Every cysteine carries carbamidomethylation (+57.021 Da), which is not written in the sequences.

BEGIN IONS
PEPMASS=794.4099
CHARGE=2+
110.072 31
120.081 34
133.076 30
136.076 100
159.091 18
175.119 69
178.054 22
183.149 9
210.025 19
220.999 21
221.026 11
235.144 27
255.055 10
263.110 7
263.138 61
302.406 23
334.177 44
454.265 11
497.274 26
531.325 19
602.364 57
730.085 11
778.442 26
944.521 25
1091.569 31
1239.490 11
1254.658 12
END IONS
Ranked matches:
1. VYAYFDNIAGVTVR | confident
Molecular formula: C74H110N18O21
Calculated monoisotopic mass: 1586.8093 Da
Error: -2.5 ppm
Bonds covered: 7 of 13
Neutral mass: 1586.805 Da
Matched peaks: imm(Y) (136.076) | y1+ (175.119) | b2+ (263.138) | y6+ (602.364) | b3+ (334.177) | imm(F) (120.081) | y10+ (1091.569) | a2+ (235.144) | y9+ (944.521) | y5+ (531.325) | y11+ (1254.658)

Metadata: Protease used: trypsin. The mass spectrometer was Orbitrap Fusion. The peak lists were processed by MaxQuant, which moves fragments of known charge to their 1+ m/z.